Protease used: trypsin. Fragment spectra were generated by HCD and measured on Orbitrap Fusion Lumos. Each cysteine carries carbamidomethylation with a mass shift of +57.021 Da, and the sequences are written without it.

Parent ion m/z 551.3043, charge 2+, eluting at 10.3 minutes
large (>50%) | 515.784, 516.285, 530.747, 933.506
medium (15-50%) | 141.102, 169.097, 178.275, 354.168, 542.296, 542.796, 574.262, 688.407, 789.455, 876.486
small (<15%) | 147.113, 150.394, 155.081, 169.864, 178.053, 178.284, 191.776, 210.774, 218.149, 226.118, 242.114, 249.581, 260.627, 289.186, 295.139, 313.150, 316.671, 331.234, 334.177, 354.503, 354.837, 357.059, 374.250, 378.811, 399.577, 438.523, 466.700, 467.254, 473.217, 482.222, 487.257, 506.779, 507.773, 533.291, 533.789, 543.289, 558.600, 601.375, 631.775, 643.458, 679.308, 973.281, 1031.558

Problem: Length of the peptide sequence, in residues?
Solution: 11 amino acid residues.

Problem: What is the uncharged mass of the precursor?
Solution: A neutral mass of 1100.594 Da follows from (m/z − 1.00728) × 2.

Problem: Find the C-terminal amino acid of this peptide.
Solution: Residue: lysine (K).

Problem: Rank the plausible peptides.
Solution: APGSTSNLARK
Reliability: near certain, 99%

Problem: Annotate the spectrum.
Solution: {"141.102": "a2+", "147.113": "y1+", "155.081": "PG internal", "169.097": "b2+", "226.118": "b3+", "242.114": "PGS internal", "295.139": "b4-H2O+", "313.150": "b4+", "374.250": "y3+", "467.254": "y9++", "506.779": "y10-H2O++", "515.784": "y10++", "516.285": "y10++ M+1", "542.296": "precursor-H2O++", "542.796": "precursor-H2O++ M+1", "601.375": "y5+", "688.407": "y6+", "789.455": "y7+", "876.486": "y8+", "933.506": "y9+"}

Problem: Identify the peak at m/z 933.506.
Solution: You are looking at y9+ at m/z 933.506, which corresponds to the last 9 residues (GSTSNLARK), charge 1+.

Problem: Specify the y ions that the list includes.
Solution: y1, y3, y5, y6, y7, y8, y9 and y10.